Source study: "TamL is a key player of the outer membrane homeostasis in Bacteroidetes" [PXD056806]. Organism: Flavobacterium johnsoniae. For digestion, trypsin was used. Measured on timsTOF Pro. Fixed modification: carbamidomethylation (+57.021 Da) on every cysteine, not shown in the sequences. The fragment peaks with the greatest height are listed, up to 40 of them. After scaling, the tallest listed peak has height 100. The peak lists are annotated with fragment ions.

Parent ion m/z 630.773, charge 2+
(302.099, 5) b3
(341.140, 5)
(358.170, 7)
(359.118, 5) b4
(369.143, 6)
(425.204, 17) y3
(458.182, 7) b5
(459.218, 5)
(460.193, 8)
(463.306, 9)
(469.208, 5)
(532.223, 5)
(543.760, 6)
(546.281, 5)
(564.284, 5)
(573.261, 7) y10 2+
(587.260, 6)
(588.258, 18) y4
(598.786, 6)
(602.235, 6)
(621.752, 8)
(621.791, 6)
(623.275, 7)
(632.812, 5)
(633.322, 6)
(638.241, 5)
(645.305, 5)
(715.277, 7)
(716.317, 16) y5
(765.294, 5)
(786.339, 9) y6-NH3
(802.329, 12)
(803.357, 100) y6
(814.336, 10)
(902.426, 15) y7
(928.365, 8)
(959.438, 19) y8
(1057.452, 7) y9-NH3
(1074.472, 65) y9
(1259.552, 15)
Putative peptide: DAN[Deamidated]GVSQYYDK, confident, 99%
Elemental formula: C54H77N13O22
Explained intensity: 61%
Bonds covered: 8 of 10
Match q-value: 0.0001
From protein: SusC-like TonB-dependent receptor (Fjoh_3127, A5FF77)
Neutral mass: 1259.531 Da
Residues whose order the peaks leave open: Y9-K11